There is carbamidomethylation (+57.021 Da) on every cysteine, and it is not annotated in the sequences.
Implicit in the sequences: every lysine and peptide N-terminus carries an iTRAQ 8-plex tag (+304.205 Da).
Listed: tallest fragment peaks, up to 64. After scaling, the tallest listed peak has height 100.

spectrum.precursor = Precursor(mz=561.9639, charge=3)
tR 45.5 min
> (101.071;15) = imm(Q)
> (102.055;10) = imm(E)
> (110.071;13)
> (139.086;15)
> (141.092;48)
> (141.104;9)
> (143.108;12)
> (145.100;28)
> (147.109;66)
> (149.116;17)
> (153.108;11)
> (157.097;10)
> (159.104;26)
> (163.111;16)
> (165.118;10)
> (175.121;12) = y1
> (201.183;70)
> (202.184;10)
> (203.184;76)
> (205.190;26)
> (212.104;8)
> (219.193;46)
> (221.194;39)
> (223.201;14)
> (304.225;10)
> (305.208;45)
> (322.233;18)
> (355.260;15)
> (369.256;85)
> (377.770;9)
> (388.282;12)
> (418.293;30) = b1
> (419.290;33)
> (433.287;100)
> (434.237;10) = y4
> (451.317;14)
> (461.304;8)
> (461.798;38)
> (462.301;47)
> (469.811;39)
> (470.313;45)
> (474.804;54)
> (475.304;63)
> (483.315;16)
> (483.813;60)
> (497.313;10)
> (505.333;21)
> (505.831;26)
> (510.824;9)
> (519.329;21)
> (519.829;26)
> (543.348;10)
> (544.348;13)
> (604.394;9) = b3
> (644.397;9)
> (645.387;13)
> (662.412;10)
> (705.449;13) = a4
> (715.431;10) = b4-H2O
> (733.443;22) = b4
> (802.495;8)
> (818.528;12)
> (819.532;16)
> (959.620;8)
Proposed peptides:
#1 LVSEIM(ox)QETGTR (strong)
Calculated monoisotopic mass: 1682.8816 Da
Mass error: -7.0 ppm
Cleavages seen: 5 of 11
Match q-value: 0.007
Observed mass: 1682.870 Da
Residues whose order the peaks leave open: V2-S3, I5-E8, T9-T11

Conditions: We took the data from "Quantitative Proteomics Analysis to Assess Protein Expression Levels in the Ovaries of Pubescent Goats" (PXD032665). Source species: Capra hircus. Sample details: strain: Anhui white goat; material: ovary; itraq mix: prepubertal and pubertal ovaries. Digestion: trypsin. Instrument used: Q Exactive HF.